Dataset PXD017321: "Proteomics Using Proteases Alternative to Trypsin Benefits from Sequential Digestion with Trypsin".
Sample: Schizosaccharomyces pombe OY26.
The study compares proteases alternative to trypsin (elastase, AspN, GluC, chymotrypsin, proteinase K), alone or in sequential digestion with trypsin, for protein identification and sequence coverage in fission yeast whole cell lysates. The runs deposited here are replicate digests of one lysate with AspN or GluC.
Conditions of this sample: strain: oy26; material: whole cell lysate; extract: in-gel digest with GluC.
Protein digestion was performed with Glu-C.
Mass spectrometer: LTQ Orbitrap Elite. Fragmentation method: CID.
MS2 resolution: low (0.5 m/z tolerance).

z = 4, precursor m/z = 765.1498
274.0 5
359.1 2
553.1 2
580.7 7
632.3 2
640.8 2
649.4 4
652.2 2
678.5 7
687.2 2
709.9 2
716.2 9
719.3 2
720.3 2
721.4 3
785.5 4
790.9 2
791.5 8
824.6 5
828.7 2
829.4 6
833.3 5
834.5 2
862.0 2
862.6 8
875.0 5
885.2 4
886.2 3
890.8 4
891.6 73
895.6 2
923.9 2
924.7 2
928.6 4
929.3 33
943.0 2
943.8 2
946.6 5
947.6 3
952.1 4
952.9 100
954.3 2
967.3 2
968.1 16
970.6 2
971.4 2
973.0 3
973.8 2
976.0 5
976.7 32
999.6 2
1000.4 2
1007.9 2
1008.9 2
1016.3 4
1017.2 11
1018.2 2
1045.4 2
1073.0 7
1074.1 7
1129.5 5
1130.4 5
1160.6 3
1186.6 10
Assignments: y5 (632.3), y6 +S (719.3), y7 +N (833.3), y9 +VL (1045.4), y10 +D (1160.6), y10++ (580.7), y17++ (973.0), y19++ +LS (1073.0), y20++ +L (1129.5), y21++ +L (1186.6), y21+++ (791.5), y24+++ +SNV (891.6), y26+++ +AI (952.9), y27+++ +A (976.7), b3 +MAA (274.0), y13++ or y19+++ (716.2), y8-NH3 or y25+++ (929.3), y7 M+1 (834.5)
Top candidate: MAAISNVLLLSC(cam)KPQAAEDVLNSPKMKE, probability 99%
Modified residues: carbamidomethylation on C12
Chemical formula: C131H225N35O42S3
Monoisotopic mass: 3056.5708 Da
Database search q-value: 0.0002
Protein: Pyrroline-5-carboxylate reductase (pro3, Q9P7Y7)
Position in protein: 74-101
Organism: Schizosaccharomyces pombe
Precursor neutral mass: 3056.570 Da